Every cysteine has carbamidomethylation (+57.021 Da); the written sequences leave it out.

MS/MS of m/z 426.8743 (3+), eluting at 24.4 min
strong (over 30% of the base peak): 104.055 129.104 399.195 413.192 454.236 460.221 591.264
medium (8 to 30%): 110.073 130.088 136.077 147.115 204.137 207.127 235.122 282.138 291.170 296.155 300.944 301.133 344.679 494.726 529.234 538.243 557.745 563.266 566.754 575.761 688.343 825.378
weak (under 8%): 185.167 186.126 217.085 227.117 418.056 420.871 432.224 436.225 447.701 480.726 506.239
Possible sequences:
* SRSEMPHYSGK (confident)
Mods: none | Formula: C53H83N17O18S | Calculated monoisotopic mass: 1277.5823 Da | Matched intensity: 82% | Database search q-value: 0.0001 | Species: Carnobacterium maltaromaticum | Stretches of unproven order: S1-E4
Matched peaks: immonium M (104.055), immonium H (110.073), y1-H2O (129.104), y1-NH3 (130.088), immonium Y (136.077), y1 (147.115), y2-H2O (186.126), y2 (204.137), int PH-CO (207.127), int SE (217.085), b2-NH3 (227.117), int PH (235.122), y3 (291.170), y5^2+ (296.155), int HY (301.133), y6^2+ (344.679), b7^2+ (413.192), parent-H2O^3+ (420.871), a4 (432.224), y4-H2O (436.225), y4 (454.236), b4 (460.221), b8^2+ (494.726), b9-H2O^2+ (529.234), b9^2+ (538.243), b10-H2O^2+ (557.745), a5 (563.266), b10^2+ (566.754), b5 (591.264), b7 (825.378)

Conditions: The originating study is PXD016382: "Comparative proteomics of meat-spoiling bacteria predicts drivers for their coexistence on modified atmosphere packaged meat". Recorded for this sample: material: bacterial cells; medium: meat simulation medium; time: exponential growth phase. The protease here was trypsin. Fragmentation by HCD; spectra measured on Q Exactive HF-X.